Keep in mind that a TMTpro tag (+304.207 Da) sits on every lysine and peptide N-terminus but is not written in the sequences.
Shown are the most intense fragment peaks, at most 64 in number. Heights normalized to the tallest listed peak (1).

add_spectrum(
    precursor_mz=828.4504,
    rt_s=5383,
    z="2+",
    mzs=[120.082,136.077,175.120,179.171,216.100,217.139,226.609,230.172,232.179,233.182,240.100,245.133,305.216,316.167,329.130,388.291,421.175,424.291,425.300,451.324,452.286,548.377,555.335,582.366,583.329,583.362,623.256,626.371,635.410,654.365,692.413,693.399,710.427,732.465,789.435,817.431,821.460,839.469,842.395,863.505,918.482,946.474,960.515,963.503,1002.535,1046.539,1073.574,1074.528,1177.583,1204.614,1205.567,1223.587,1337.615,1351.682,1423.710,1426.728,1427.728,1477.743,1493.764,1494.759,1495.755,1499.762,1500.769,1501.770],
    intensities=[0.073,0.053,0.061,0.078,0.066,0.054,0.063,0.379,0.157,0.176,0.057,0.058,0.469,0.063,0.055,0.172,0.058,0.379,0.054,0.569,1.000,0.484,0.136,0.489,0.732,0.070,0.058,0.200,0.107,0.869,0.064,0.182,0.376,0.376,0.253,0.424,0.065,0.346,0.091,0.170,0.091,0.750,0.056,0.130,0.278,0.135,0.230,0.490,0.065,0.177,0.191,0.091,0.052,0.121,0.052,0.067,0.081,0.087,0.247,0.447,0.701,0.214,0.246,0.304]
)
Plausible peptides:
1. FMAYEQMK - 99%
PTMs: only the fixed ones; Chemical formula: C63[13C]14H120N12[15N]4O19S2; Error: +9.3 ppm; Matched intensity: 61%; Bond coverage: 7 of 7; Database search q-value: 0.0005; From protein: Mitochondrial adenyl nucleotide antiporter SLC25A25 (Slc25a25, A2ASZ8); Species: Mus musculus; Residues whose order the peaks leave open: none
Fragment assignments: 451.324 (y_1); 582.366 (y_2); 710.427 (y_3); 839.469 (y_4); 1002.535 (y_5); 1073.574 (y_6); 1204.614 (y_7); 452.286 (b_1); 583.329 (b_2); 654.365 (b_3); 817.431 (b_4); 946.474 (b_5); 1074.528 (b_6); 1205.567 (b_7); 692.413 (y_3-H2O); 693.399 (y_3-NH3); 821.460 (y_4-H2O); 424.291 (a_1); 555.335 (a_2); 626.371 (a_3); 789.435 (a_4); 918.482 (a_5); 1046.539 (a_6); 1177.583 (a_7); 421.175 (internal YEQ); 120.082 (imm(F)); 136.077 (imm(Y)); 305.216 (intact tag)

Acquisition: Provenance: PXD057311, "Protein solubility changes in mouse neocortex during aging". Sample species: Mus musculus. Recorded for this sample: run type: fraction series; material: neocortex; fraction: basic pH fraction 20. Enzyme: trypsin. Acquisition details: instrument Orbitrap Exploris 480, fragmentation HCD.